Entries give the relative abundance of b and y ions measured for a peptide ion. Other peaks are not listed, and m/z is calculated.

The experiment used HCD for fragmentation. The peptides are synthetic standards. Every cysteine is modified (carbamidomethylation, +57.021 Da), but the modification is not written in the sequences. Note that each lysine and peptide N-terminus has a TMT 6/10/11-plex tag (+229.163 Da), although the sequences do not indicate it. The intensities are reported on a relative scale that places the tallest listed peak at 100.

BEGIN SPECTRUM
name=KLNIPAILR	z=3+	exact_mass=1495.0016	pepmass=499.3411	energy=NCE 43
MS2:
927.639 10 b4
909.588 19 y8
814.555 14 b3
796.504 11 y7
682.461 9 y6
604.910 7 b7++
569.377 60 y5
548.368 55 b6++
512.850 12 b5++
472.324 10 y4
464.323 44 b4++
407.781 100 b3++
350.760 11 b2++
294.218 21 b1++
288.203 11 y2
175.119 83 y1
END SPECTRUM

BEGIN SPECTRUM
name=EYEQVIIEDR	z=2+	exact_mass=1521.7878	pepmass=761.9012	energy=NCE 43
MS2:
1164.589 7 y9
1001.526 4 y8
991.530 7 b6
878.446 30 b5
872.484 9 y7
779.377 68 b4
744.425 4 y6
651.319 41 b3
645.357 6 y5
532.273 8 y4
522.276 25 b2
436.745 4 y7++
419.188 7 y3
359.213 48 b1
290.146 46 y2
175.119 100 y1
END SPECTRUM

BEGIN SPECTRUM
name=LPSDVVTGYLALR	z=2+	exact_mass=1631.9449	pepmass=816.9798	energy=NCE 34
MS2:
1458.841 3 b12
1345.756 3 b11
1290.705 93 y12
1274.719 5 b10
1193.652 6 y11
1161.635 7 b9
1106.620 5 y10
998.572 9 b8
991.594 27 y9
941.551 1 b7
892.525 11 y8
840.503 9 b6
793.457 9 y7
741.434 8 b5
692.409 5 y6
645.856 2 y12++
642.366 24 b4
635.388 1 y5
527.339 1 b3
440.307 1 b2
359.240 3 y3
343.254 100 b1
175.119 22 y1
END SPECTRUM

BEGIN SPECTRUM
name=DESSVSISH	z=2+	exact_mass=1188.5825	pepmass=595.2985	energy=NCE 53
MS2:
834.404 3 b6
747.372 10 b5
648.304 64 b4
561.272 44 b3
474.240 38 b2
345.197 34 b1
243.109 17 y2
156.077 100 y1
END SPECTRUM

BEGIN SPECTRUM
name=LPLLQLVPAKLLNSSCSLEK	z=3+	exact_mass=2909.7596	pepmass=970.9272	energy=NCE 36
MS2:
1905.088 17 y13
1808.035 1 y12
1736.998 2 y11
1379.740 11 y10
1284.764 62 y19++
1268.253 6 b19++
1266.656 13 y9
1236.237 3 y18++
1203.732 2 b18++
1179.695 12 y17++
1174.776 1 b9
1153.572 18 y8
1147.190 2 b17++
1123.153 17 y16++
1103.673 2 b16++
1059.124 15 y15++
1039.529 14 y7
1023.658 2 b15++
1006.686 30 b7
1002.582 24 y14++
980.142 3 b14++
953.048 91 y13++
936.626 9 b13++
907.618 25 b6
904.521 2 y12++
879.605 11 b12++
869.003 6 y11++
865.465 6 y5
823.063 12 b11++
794.534 25 b5
766.521 16 b10++
705.434 7 y4
666.475 20 b4
618.402 5 y3
553.391 18 b3
505.318 10 y2
440.307 5 b2
376.276 22 y1
343.254 100 b1
END SPECTRUM

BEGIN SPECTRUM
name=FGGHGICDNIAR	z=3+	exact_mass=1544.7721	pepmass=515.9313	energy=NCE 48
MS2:
918.446 4 y8
861.425 1 y7
748.341 11 y6
685.362 6 b5
628.340 5 b4
588.310 5 y5
537.255 1 b8++
491.282 100 b3
473.283 18 y4
434.260 28 b2
399.727 1 b6++
377.239 11 b1
359.240 3 y3
343.185 15 b5++
314.674 25 b4++
246.156 6 y2
175.119 23 y1
END SPECTRUM

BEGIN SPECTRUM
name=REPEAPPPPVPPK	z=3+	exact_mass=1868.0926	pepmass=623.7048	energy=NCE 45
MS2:
909.499 3 b6
863.555 6 y6
812.446 18 b5
766.502 3 y5
742.422 9 y12++
741.409 28 b4
669.450 5 y4
612.367 3 b3
600.832 2 b9++
570.381 85 y3
552.306 16 b8++
515.314 7 b2
503.780 61 b7++
473.328 74 y2
455.253 100 b6++
432.281 7 y6++
406.727 24 b5++
386.271 10 b1
376.276 84 y1
371.208 37 b4++
306.687 6 b3++
285.694 14 y3++
258.161 6 b2++
237.168 7 y2++
193.639 2 b1++
END SPECTRUM

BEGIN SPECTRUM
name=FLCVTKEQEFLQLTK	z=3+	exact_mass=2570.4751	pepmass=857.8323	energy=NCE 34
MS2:
1364.762 5 y9
1235.720 9 y8
1107.661 12 y7
1098.611 29 b14++
1098.129 25 y14++
1048.087 20 b13++
1041.587 21 y13++
991.545 52 b12++
978.619 24 y6
961.572 9 y12++
927.515 53 b11++
912.038 17 y11++
870.973 81 b10++
861.514 14 y10++
850.469 8 b5
831.550 37 y5
797.439 100 b9++
749.422 15 b4
732.918 41 b8++
718.466 60 y4
668.889 48 b7++
650.353 16 b3
604.367 28 b6++
590.407 54 y3
490.323 29 b2
477.323 71 y2
377.239 52 b1
376.276 51 y1
END SPECTRUM

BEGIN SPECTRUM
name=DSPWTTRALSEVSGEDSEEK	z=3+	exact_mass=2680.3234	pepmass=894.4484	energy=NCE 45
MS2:
1109.516 6 y8
1022.484 6 y7
980.976 7 b16++
965.462 3 y6
917.457 7 b6
836.420 7 y5
816.409 21 b5
737.380 12 b11++
721.393 21 y4
715.361 36 b4
634.361 9 y3
629.343 4 b9++
537.282 9 b7++
529.282 8 b3
505.318 21 y2
432.229 51 b2
376.276 55 y1
345.197 100 b1
END SPECTRUM

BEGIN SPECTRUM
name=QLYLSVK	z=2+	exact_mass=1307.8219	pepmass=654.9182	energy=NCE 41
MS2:
951.608 25 y6
933.561 5 b6
838.524 30 y5
834.492 28 b5
747.460 32 b4
675.460 30 y4
634.376 61 b3
562.376 56 y3
475.344 26 y2
471.313 59 b2
376.276 54 y1
358.229 100 b1
END SPECTRUM

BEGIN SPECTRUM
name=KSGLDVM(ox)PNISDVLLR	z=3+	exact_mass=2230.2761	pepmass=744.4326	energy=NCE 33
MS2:
1272.698 2 y11
1205.696 4 b7
1173.630 2 y10
1058.661 5 b6
1026.594 40 y9
972.547 2 b14++
959.593 8 b5
929.541 5 y8
916.005 2 b13++
866.471 8 b12++
844.566 2 b4
815.499 6 y7
765.442 3 b10++
708.900 8 b9++
702.414 17 y6
615.382 4 y5
603.352 48 b7++
587.428 2 b1
587.318 3 y10++
529.834 39 b6++
513.801 12 y9++
500.355 24 y4
480.300 100 b5++
422.786 7 b4++
401.287 3 y3
366.244 4 b3++
337.734 2 b2++
294.218 2 b1++
288.203 2 y2
175.119 13 y1
END SPECTRUM

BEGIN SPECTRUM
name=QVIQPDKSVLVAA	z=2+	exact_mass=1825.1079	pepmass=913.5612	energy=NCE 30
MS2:
1468.894 4 y12
1369.825 5 y11
1256.741 6 y10
1128.683 23 y9
1031.630 2 y8
916.603 16 y7
910.520 22 b6
869.037 56 b12++
833.519 88 b11++
783.985 100 b10++
727.443 61 b9++
698.440 46 b4
685.416 2 y11++
677.908 21 b8++
634.392 13 b7++
570.381 33 b3
457.297 37 b2
358.229 40 b1
260.160 2 y3
END SPECTRUM